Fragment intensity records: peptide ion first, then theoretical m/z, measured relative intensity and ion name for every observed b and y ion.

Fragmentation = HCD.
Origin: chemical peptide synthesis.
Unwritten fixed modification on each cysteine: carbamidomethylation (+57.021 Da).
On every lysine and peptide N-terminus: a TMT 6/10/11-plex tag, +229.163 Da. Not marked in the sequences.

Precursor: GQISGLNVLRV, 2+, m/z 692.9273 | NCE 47
    [274.187, 1100] y2
    [287.192, 4299] b1
    [415.250, 8998] b2
    [486.340, 500] y4
    [528.334, 3300] b3
    [600.383, 500] y5
    [615.366, 2900] b4
    [672.388, 9999] b5
    [713.467, 200] y6
    [770.488, 500] y7
    [785.472, 3999] b6
    [857.520, 800] y8
    [899.515, 5400] b7
    [970.604, 800] y9
    [998.583, 500] b8
    [1098.663, 200] y10
    [1111.667, 500] b9

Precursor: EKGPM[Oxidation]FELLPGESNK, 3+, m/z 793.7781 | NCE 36
    [358.739, 300] b2 2+
    [359.213, 400] b1
    [376.276, 1700] y1
    [387.250, 500] b3 2+
    [430.737, 3501] y6 2+
    [435.776, 200] b4 2+
    [487.279, 300] y7 2+
    [490.319, 1000] y2
    [509.294, 900] b5 2+
    [577.351, 2300] y3
    [582.828, 700] b6 2+
    [647.349, 6601] b7 2+
    [703.891, 3999] b8 2+
    [706.393, 900] y4
    [716.471, 400] b2
    [760.433, 1100] b9 2+
    [763.415, 2500] y5
    [773.492, 400] b3
    [860.468, 9999] y6
    [973.552, 900] y7
    [1086.636, 300] y8
    [1293.691, 200] b7

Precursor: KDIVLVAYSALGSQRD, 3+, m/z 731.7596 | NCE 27
    [290.146, 200] y2
    [294.218, 300] b1 2+
    [351.731, 4899] b2 2+
    [408.273, 2300] b3 2+
    [418.204, 400] y3
    [457.807, 4799] b4 2+
    [498.741, 200] y9 2+
    [505.237, 900] y4
    [514.349, 8300] b5 2+
    [562.258, 4099] y5
    [563.884, 9398] b6 2+
    [583.794, 200] y11 2+
    [599.402, 9999] b7 2+
    [675.342, 2400] y6
    [680.934, 3501] b8 2+
    [702.455, 200] b2
    [724.450, 3401] b9 2+
    [746.379, 2300] y7
    [759.968, 2099] b10 2+
    [815.539, 200] b3
    [816.510, 2199] b11 2+
    [833.411, 3501] y8
    [845.021, 1000] b12 2+
    [888.537, 300] b13 2+
    [914.608, 400] b4
    [996.474, 3100] y9
    [1027.692, 400] b5
    [1067.512, 3300] y10
    [1126.760, 200] b6
    [1166.580, 1400] y11
    [1197.797, 300] b7
    [1279.664, 900] y12
    [1378.733, 400] y13
    [1491.817, 500] y14

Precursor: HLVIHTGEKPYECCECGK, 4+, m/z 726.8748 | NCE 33
    [290.194, 816] b3 2+
    [297.168, 867] y3 2+
    [346.736, 255] b4 2+
    [367.229, 1071] b1
    [376.276, 1224] y1
    [415.266, 2551] b5 2+
    [433.297, 4133] y2
    [441.704, 357] y5 2+
    [465.790, 1428] b6 2+
    [480.313, 1990] b2
    [491.970, 1531] b9 3+
    [494.301, 561] b7 2+
    [521.719, 306] y6 2+
    [558.822, 1071] b8 2+
    [578.675, 459] b11 3+
    [579.382, 4235] b3
    [593.328, 4846] y3
    [621.689, 1632] b12 3+
    [675.033, 816] b13 3+
    [692.466, 5102] b4
    [716.299, 714] y9 2+
    [722.370, 9999] y4
    [728.376, 612] b14 3+
    [737.451, 2397] b9 2+
    [738.344, 1531] y14 3+
    [771.390, 1734] b15 3+
    [776.039, 306] y15 3+
    [824.734, 306] b16 3+
    [829.525, 510] b5
    [882.401, 1122] y5
    [894.928, 1020] y10 2+
    [932.030, 867] b12 2+
    [959.449, 357] y11 2+
    [987.960, 3264] y12 2+
    [1038.484, 4387] y13 2+
    [1042.432, 510] y6
    [1107.013, 510] y14 2+
    [1171.474, 306] y7
    [1431.590, 510] y9

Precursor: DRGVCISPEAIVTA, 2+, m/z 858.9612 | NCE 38
    [191.103, 1300] y2
    [345.197, 600] b1
    [501.298, 300] b2
    [509.271, 1999] b7 2+
    [557.797, 700] b8 2+
    [622.319, 9999] b9 2+
    [657.837, 5200] b10 2+
    [700.388, 600] y7
    [714.379, 900] b11 2+
    [763.914, 100] b12 2+
    [817.419, 200] b5
    [930.503, 300] b6
    [1017.535, 700] b7
    [1216.624, 200] y12
    [1243.630, 1300] b9
    [1314.667, 1000] b10
    [1427.751, 200] b11

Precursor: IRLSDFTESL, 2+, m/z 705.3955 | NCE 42
    [132.102, 2099] y1
    [219.134, 2199] y2
    [343.254, 800] b1
    [407.753, 9999] b5 2+
    [481.287, 900] b6 2+
    [499.355, 500] b2
    [531.811, 1300] b7 2+
    [596.332, 1600] b8 2+
    [639.848, 400] b9 2+
    [699.471, 300] b4
    [814.498, 3000] b5
    [961.567, 400] b6
    [1062.615, 300] b7
    [1067.537, 100] y9
    [1191.657, 300] b8

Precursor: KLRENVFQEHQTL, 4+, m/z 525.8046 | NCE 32
    [132.102, 1200] y1
    [233.150, 1800] y2
    [294.218, 200] b1 2+
    [361.208, 400] y3
    [367.238, 300] b5 3+
    [400.261, 300] b6 3+
    [449.283, 1000] b7 3+
    [491.970, 2800] b8 3+
    [534.984, 9999] b9 3+
    [550.353, 200] b5 2+
    [580.670, 6899] b10 3+
    [599.887, 600] b6 2+
    [623.356, 1300] b11 3+
    [673.421, 1300] b7 2+
    [737.451, 2300] b8 2+
    [801.972, 9599] b9 2+
    [870.501, 400] b10 2+

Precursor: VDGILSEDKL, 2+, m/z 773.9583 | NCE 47
    [132.102, 200] y1
    [329.239, 3899] b1
    [444.266, 9999] b2
    [489.360, 5097] y2
    [501.287, 8700] b3
    [604.387, 1000] y3
    [614.371, 5000] b4
    [727.455, 1600] b5
    [733.429, 500] y4
    [814.487, 600] b6
    [820.461, 1600] y5
    [933.545, 700] y6
    [943.530, 500] b7
    [1058.557, 800] b8

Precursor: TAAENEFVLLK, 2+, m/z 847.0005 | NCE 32
    [331.218, 4299] b1
    [376.276, 9999] y1
    [402.255, 4399] b2
    [473.292, 3899] b3
    [489.360, 6498] y2
    [602.335, 5097] b4
    [602.444, 7597] y3
    [701.512, 3601] y4
    [716.378, 2600] b5
    [845.420, 7099] b6
    [848.581, 3798] y5
    [977.623, 1400] y6
    [992.489, 7402] b7
    [1091.557, 7699] b8
    [1204.641, 6401] b9
    [1220.709, 2400] y8
    [1291.746, 2500] y9
    [1317.725, 3601] b10
    [1362.783, 3000] y10

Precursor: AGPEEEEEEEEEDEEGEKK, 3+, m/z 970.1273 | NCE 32
    [301.207, 3200] b1
    [358.229, 1800] b2
    [367.270, 2800] y2 2+
    [376.276, 1800] y1
    [431.792, 200] y3 2+
    [460.302, 5097] y4 2+
    [524.824, 2600] y5 2+
    [584.324, 1600] b4
    [589.345, 9999] y6 2+
    [646.859, 1999] y7 2+
    [711.380, 1999] y8 2+
    [713.367, 1100] b5
    [733.534, 600] y2
    [775.901, 1300] y9 2+
    [840.422, 1100] y10 2+
    [842.409, 1300] b6
    [862.576, 200] y3
    [904.944, 1000] y11 2+
    [919.598, 1400] y4
    [969.465, 2700] y12 2+
    [1033.986, 800] y13 2+
    [1048.640, 600] y5
    [1098.508, 700] y14 2+
    [1100.495, 1000] b8
    [1163.029, 700] y15 2+
    [1177.683, 500] y6
    [1227.550, 200] y16 2+
    [1229.537, 800] b9
    [1267.053, 500] b18 2+
    [1276.077, 900] y17 2+
    [1292.710, 300] y7
    [1304.587, 900] y18 2+
    [1358.580, 500] b10
    [1421.752, 200] y8
    [1487.622, 400] b11
    [1550.795, 100] y9
    [1731.692, 400] b13

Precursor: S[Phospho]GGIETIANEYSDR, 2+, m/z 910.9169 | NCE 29
    [175.119, 9999] y1
    [377.178, 800] y3
    [397.169, 4199] b1
    [511.211, 600] b3
    [540.241, 2900] y4
    [624.296, 1800] b4
    [669.284, 600] y5
    [753.338, 1400] b5
    [783.327, 1100] y6
    [854.386, 3300] b6
    [967.470, 2300] b7
    [1038.507, 1000] b8
    [1068.496, 2300] y9
    [1197.538, 2199] y10
    [1281.593, 700] b10
    [1310.622, 700] y11
    [1367.644, 600] y12
    [1424.665, 2400] y13

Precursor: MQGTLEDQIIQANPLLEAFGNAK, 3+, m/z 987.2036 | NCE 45
    [361.211, 3200] b1
    [376.276, 5000] y1
    [447.313, 2700] y2
    [489.269, 3601] b2
    [546.291, 2500] b3
    [561.356, 1400] y3
    [618.377, 4299] y4
    [647.338, 9198] b4
    [760.422, 6899] b5
    [765.446, 2600] y5
    [836.483, 1999] y6
    [889.465, 5297] b6
    [965.525, 1300] y7
    [1004.492, 9999] b7
    [1078.609, 900] y8
    [1132.551, 7900] b8
    [1245.635, 2300] b9
    [1288.746, 600] y10
    [1358.719, 300] b10

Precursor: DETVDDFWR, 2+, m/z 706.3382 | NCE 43
    [175.119, 9501] y1
    [312.150, 500] y4 2+
    [345.197, 4199] b1
    [361.198, 1700] y2
    [474.240, 3601] b2
    [508.267, 9999] y3
    [575.287, 3798] b3
    [623.294, 5097] y4
    [674.356, 1400] b4
    [738.321, 300] y5
    [789.383, 3798] b5
    [837.389, 400] y6
    [904.410, 9101] b6
    [938.437, 800] y7
    [1051.478, 700] b7
    [1067.479, 1500] y8
    [1237.557, 500] b8

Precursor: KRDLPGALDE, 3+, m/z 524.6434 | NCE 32
    [148.060, 2370] y1
    [263.087, 3817] y2
    [372.268, 132] b2 2+
    [376.171, 132] y3
    [429.782, 3290] b3 2+
    [486.324, 790] b4 2+
    [534.850, 132] b5 2+
    [563.361, 2370] b6 2+
    [598.879, 9999] b7 2+
    [601.283, 395] y6
    [655.421, 4081] b8 2+
    [712.935, 4608] b9 2+
    [714.367, 395] y7